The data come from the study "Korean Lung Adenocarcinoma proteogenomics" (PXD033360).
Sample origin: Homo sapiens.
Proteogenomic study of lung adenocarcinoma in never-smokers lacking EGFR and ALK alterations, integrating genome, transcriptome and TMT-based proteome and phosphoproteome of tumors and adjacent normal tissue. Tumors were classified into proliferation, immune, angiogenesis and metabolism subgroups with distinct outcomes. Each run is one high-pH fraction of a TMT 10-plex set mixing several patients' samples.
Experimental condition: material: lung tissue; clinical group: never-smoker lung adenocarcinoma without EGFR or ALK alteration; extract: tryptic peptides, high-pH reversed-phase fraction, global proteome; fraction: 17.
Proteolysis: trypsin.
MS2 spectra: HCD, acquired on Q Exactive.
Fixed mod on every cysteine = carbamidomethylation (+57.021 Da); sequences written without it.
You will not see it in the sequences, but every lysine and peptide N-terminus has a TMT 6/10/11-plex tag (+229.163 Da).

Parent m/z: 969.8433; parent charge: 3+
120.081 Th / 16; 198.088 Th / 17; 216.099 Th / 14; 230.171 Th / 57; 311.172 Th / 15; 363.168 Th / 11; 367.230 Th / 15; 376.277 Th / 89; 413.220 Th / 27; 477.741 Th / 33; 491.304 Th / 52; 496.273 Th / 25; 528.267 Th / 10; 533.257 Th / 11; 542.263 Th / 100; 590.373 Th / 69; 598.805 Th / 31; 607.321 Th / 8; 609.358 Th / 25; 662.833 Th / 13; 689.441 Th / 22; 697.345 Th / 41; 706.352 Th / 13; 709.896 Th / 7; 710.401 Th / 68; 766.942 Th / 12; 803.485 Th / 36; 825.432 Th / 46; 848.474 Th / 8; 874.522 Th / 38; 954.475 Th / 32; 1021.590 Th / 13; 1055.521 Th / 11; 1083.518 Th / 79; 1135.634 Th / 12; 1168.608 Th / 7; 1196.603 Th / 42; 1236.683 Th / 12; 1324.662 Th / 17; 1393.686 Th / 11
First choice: HELTDEELQSLFTNFANVVDK
Match probability: 0.99
Other possibilities: none
Modified residues: only the fixed ones | Monoisotopic mass: 2906.5067 Da | Protein's organism: Homo sapiens | Neutral mass: 2906.508 Da | Order not fixed by the main ion series: L11-F12
Peaks accounted for:
y1	376.277
y2	491.304
y3	590.373
y4	689.441
y5	803.485
y6	874.522
y7	1021.590
y8	1135.634
y9	1236.683
b1	367.230
b2	496.273
b3	609.358
b4	710.401
b5	825.432
b5++	413.220
b6	954.475
b6++	477.741
b7	1083.518
b7++	542.263
b8	1196.603
b8++	598.805
b9	1324.662
b9++	662.833
b10++	706.352
b7-H2O++	533.257
b10-H2O	1393.686
b10-H2O++	697.345
a7	1055.521
a8	1168.608
internal-QS-H2O	198.088
internal-QS	216.099
internal-FTN	363.168
immonium F	120.081
intact tag	230.171